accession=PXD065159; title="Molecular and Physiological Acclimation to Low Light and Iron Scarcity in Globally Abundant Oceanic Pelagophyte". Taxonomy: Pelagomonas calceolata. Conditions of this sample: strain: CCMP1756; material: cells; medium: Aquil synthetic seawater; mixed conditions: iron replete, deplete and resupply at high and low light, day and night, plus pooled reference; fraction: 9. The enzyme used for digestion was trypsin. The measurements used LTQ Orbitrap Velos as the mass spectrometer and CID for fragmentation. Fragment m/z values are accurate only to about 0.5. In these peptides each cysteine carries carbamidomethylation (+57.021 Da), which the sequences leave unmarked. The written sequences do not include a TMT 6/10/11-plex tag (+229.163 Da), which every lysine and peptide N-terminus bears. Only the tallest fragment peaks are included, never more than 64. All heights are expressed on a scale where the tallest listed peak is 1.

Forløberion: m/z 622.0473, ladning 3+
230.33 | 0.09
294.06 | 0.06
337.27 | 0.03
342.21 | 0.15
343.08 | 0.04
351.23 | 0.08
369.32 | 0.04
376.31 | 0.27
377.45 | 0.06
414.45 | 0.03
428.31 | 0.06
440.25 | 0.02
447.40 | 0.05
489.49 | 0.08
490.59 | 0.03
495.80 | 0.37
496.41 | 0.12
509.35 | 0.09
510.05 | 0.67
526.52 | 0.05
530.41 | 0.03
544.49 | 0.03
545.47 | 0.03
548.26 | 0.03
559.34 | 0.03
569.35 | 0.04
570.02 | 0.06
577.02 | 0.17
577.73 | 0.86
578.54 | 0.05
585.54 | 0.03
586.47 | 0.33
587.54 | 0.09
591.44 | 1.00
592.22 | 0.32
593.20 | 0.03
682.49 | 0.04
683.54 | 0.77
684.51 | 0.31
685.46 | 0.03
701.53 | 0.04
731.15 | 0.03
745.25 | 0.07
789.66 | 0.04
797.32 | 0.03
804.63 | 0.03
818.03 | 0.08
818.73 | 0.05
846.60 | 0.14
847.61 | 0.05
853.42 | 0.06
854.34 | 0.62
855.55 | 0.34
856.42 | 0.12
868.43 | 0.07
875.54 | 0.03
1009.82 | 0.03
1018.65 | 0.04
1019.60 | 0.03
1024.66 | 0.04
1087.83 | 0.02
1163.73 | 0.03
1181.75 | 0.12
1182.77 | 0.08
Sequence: GGKPGYYPPIK - confident, 99%
Mods: only the fixed ones; Formula: C81[13C]12H145N16[15N]3O20; Monoisotopic mass: 1863.1227 Da; Explained intensity: 51%; Cleavages seen: 8 of 10; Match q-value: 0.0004; Taxon: Pelagomonas calceolata
Labelled peaks:
230.33 | 0.09 n/a
294.06 | 0.06 n/a
337.27 | 0.03 n/a
342.21 | 0.15 y4^2+ or b3-18^2+
343.08 | 0.04 n/a
351.23 | 0.08 n/a
369.32 | 0.04 n/a
376.31 | 0.27 y1
377.45 | 0.06 y1 13C
414.45 | 0.03 n/a
428.31 | 0.06 b5^2+
440.25 | 0.02 n/a
447.40 | 0.05 n/a
489.49 | 0.08 y2
490.59 | 0.03 y2 13C
495.80 | 0.37 n/a
496.41 | 0.12 y6-18^2+
509.35 | 0.09 n/a
510.05 | 0.67 b6^2+
526.52 | 0.05 n/a
530.41 | 0.03 n/a
544.49 | 0.03 n/a
545.47 | 0.03 n/a
548.26 | 0.03 n/a
559.34 | 0.03 n/a
569.35 | 0.04 n/a
570.02 | 0.06 n/a
577.02 | 0.17 n/a
577.73 | 0.86 n/a
578.54 | 0.05 n/a
585.54 | 0.03 n/a
586.47 | 0.33 y3
587.54 | 0.09 y3 13C
591.44 | 1.00 b7^2+
592.22 | 0.32 n/a
593.20 | 0.03 n/a
682.49 | 0.04 n/a
683.54 | 0.77 y4
684.51 | 0.31 y4 13C
685.46 | 0.03 n/a
701.53 | 0.04 b3
731.15 | 0.03 n/a
745.25 | 0.07 n/a
789.66 | 0.04 y10^2+
797.32 | 0.03 n/a
804.63 | 0.03 n/a
818.03 | 0.08 n/a
818.73 | 0.05 n/a
846.60 | 0.14 y5
847.61 | 0.05 y5 13C
853.42 | 0.06 n/a
854.34 | 0.62 n/a
855.55 | 0.34 n/a
856.42 | 0.12 n/a
868.43 | 0.07 n/a
875.54 | 0.03 n/a
1009.82 | 0.03 n/a
1018.65 | 0.04 b6
1019.60 | 0.03 b6 13C
1024.66 | 0.04 n/a
1087.83 | 0.02 n/a
1163.73 | 0.03 n/a
1181.75 | 0.12 b7
1182.77 | 0.08 b7 13C